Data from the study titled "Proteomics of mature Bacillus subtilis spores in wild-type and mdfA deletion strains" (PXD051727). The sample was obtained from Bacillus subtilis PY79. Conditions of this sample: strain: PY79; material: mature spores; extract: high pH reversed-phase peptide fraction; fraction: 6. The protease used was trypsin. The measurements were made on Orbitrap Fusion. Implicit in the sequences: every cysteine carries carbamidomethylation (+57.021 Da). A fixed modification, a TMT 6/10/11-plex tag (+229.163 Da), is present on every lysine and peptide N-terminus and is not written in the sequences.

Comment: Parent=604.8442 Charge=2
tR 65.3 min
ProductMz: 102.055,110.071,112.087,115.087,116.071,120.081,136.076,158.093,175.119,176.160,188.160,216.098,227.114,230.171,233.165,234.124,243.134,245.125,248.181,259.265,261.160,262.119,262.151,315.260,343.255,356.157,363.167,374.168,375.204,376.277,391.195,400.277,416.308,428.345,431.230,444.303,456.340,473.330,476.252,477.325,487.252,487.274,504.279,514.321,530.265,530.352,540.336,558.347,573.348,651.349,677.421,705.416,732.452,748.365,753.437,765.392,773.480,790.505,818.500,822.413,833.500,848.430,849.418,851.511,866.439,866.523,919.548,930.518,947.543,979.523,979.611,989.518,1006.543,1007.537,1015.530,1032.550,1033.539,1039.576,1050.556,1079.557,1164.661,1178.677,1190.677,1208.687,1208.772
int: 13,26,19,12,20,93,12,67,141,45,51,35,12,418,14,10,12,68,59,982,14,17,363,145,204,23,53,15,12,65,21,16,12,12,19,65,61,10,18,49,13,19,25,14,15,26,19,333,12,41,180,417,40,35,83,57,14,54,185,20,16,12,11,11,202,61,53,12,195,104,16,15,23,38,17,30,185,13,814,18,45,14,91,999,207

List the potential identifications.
{"LTNFLESR": "99%"}

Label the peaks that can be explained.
{"102.06": "Imm-E", "112.09": "Imm-R-NH3", "120.08": "Imm-F", "158.09": "y(1)-NH3", "175.12": "y(1)", "230.17": "tag ion", "245.13": "y(2)-NH3", "262.15": "y(2)", "315.26": "a(1)", "343.26": "b(1)", "363.17": "internal TNF", "374.17": "y(3)-NH3", "375.20": "internal NFL", "391.20": "y(3)", "416.31": "a(2)", "444.30": "b(2)", "476.25": "internal TNFL", "487.25": "y(4)-NH3", "504.28": "y(4)", "530.35": "a(3)", "540.34": "b(3)-H2O", "558.35": "b(3)", "651.35": "y(5)", "677.42": "a(4)", "705.42": "b(4)", "748.37": "y(6)-NH3", "765.39": "y(6)", "790.51": "a(5)", "818.50": "b(5)", "848.43": "y(7)-H2O", "849.42": "y(7)-NH3", "866.44": "y(7)", "919.55": "a(6)", "930.52": "b(6)-NH3", "947.54": "b(6)", "1208.69": "p"}